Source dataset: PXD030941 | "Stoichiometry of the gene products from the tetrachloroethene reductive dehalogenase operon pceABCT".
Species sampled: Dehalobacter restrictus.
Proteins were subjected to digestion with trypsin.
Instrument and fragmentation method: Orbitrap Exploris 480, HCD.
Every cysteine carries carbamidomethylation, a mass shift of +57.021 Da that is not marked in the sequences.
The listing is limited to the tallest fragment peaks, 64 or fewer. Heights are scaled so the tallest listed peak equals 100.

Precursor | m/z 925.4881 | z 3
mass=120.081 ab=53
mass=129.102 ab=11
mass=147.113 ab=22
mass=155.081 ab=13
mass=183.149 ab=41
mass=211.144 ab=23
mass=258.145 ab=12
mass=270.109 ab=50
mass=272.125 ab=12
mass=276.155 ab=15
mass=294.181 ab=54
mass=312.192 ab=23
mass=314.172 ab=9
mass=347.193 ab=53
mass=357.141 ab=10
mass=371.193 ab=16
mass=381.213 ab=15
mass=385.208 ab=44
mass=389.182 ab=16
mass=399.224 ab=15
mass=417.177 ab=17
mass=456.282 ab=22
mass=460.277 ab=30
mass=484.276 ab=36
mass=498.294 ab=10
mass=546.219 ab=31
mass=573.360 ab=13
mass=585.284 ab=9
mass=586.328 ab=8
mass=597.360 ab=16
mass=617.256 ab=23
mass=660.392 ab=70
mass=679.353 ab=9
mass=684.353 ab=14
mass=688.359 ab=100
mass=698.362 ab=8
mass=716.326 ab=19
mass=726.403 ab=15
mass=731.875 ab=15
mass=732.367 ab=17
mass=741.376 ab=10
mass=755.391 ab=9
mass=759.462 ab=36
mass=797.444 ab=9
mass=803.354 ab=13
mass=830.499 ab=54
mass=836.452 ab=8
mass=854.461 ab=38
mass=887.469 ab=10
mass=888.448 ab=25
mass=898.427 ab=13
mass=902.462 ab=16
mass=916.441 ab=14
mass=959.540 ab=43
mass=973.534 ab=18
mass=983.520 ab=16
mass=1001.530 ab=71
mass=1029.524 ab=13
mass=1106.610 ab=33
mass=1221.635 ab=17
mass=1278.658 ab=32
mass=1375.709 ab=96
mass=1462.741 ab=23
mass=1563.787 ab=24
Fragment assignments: {"120.081": "imm(F)", "129.102": "y1-H2O", "147.113": "y1", "155.081": "PG internal", "183.149": "PI-CO internal", "211.144": "PI internal", "258.145": "y2-H2O", "270.109": "PGD internal", "272.125": "GVD internal", "276.155": "y2", "294.181": "PIT-H2O internal", "312.192": "PIT internal", "314.172": "VDV internal", "347.193": "y3", "357.141": "SPGD internal", "371.193": "GVDV internal", "385.208": "b4", "399.224": "PITS internal", "417.177": "PGDF internal", "456.282": "a5", "460.277": "y4", "484.276": "b5", "546.219": "PGDFE internal", "573.360": "y5", "597.360": "b6", "617.256": "PGDFEA internal", "660.392": "y6", "679.353": "y13-H2O(2+)", "688.359": "y13(2+)", "726.403": "b7", "731.875": "y14(2+)", "759.462": "y7", "797.444": "b8", "830.499": "y8", "836.452": "b9-H2O", "854.461": "b9", "887.469": "y17(2+)", "959.540": "y9", "973.534": "a10", "983.520": "b10-H2O", "1001.530": "b10", "1106.610": "y10", "1221.635": "y11", "1278.658": "y12", "1375.709": "y13", "1462.741": "y14", "1563.787": "y15"}
Candidate: LGVDVIEAGFPITSPGDFEAVSLIAEK, 99%
Matched intensity: 86% | Cleavages seen: 22 of 26 | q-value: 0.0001 | Residues whose order the peaks leave open: L1-D4, P11-I12